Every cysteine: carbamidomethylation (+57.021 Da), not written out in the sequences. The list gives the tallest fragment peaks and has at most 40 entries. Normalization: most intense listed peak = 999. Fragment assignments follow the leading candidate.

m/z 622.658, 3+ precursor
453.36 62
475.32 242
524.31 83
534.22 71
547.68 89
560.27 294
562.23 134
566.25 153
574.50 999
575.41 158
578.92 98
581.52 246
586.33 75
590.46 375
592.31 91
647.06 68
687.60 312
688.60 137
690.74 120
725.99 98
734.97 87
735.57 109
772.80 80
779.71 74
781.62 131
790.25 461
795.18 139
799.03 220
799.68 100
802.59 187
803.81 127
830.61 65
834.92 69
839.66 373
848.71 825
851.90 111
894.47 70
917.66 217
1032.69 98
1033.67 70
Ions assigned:
475.32,b9^2+
566.25,y15^3+
574.50,y5
575.41,y5 M+1
581.52,b11-H2O^2+
590.46,b11^2+
647.06,b12^2+
687.60,y6
688.60,y6 M+1
690.74,b13^2+
725.99,y13-H2O^2+
734.97,y13^2+
790.25,y14-H2O^2+
795.18,b15-H2O^2+
799.03,y14^2+
802.59,y7
839.66,y15-H2O^2+
848.71,y15^2+
917.66,y8
1032.69,y9
1033.67,y9 M+1
Suggested sequence: GLVQHTPTDDDISNLLK 0.99
Modified residues: none; Formula: C80H132N22O29; Calculated monoisotopic mass: 1864.9531 Da; Share of listed intensity explained: 74%; Cleavages seen: 9 of 16; Protein's organism: Drosophila melanogaster; Observed mass: 1864.952 Da

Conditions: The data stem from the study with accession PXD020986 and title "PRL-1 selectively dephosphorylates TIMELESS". Sample origin: Drosophila melanogaster. tagged TIM or PER with kinases, plus PRL-1 or PRL-1 dsRNA. Sample conditions: strain: S2; material: cells, immunoprecipitated gel band. Digested with trypsin. Peptides were fragmented with CID and the spectra were recorded on LTQ Orbitrap Elite. Fragments were measured at unit resolution, so match them within 0.5 m/z.